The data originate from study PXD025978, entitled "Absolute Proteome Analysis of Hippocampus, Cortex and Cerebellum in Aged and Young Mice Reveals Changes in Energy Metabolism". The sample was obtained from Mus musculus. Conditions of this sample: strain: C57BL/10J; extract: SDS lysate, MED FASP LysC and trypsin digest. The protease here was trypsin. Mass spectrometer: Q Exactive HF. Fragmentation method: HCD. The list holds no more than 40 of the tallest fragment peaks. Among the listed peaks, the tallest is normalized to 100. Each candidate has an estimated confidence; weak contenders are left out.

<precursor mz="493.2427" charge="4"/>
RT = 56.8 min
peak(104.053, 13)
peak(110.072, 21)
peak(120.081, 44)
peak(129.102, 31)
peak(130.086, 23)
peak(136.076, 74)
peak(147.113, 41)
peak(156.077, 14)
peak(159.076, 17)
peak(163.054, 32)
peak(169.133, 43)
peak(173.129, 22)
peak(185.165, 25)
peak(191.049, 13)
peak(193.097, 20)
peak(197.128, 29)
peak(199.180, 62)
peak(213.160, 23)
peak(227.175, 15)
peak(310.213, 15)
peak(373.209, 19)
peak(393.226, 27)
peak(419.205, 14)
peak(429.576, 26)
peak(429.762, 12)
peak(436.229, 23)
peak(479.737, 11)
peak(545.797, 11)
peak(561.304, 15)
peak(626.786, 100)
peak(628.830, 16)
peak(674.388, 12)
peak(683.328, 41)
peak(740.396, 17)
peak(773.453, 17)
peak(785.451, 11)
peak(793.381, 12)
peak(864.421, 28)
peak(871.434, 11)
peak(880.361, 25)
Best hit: QHAVINYDASMDEHLVK (prob. 90%)
Modifications: none
Molecular formula: C85H132N24O28S
Error: +2.7 ppm
Backbone bonds with an ion: 5 of 16
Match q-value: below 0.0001
Source protein: Centrosomal protein of 170 kDa (Cep170, Q6A065)
Protein's organism: Mus musculus
Fragment assignments: imm. M = 104.05, imm. H = 110.07, y1-H2O+ = 129.10, y1-NH3+ = 130.09, imm. Y = 136.08, y1+ = 147.11, b4-NH3+ = 419.21, b4+ = 436.23, y8++ = 479.74, y6+ = 740.40, y7+ = 871.43